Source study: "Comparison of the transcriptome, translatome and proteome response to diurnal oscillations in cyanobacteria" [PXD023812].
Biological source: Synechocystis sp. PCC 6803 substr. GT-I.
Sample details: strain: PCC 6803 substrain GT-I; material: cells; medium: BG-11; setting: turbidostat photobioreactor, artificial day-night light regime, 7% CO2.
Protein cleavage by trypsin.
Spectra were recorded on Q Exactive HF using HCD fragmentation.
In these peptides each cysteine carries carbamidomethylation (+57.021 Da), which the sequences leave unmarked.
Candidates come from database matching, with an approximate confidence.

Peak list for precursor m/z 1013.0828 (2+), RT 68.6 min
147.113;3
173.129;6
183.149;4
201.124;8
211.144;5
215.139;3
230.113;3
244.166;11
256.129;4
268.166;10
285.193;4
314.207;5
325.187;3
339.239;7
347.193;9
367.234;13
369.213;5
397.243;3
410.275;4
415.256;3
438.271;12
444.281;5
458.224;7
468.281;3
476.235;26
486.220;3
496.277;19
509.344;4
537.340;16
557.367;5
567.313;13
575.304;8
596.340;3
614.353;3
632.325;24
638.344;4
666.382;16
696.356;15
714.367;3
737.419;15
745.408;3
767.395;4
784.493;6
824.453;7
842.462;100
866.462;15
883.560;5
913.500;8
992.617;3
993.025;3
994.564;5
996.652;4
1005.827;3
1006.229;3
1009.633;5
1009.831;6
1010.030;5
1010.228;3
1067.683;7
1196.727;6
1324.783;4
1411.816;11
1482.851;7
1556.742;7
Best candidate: SILTQASQEALVQVLSLPK
Posterior probability: 99%
Other contenders: none
Modifications: none
Molecular formula: C90H157N23O29
Error: -0.3 ppm
Explained intensity: 21%
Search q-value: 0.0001
Ion assignments: y2 = 244.166 | y13 = 1411.816 | b2 = 201.124 | y3-H2O = 339.239 | y14 = 1482.851 | y10 = 1067.683 | y11 = 1196.727 | a2 = 173.129 | y7 = 784.493 | b3 = 314.207 | y8 = 883.560 | y4 = 444.281 | y5 = 557.367 | y12 = 1324.783 | y9 = 996.652 | b4-H2O = 397.243 | b6-H2O = 596.340 | b4 = 415.256 | y1 = 147.113 | b6 = 614.353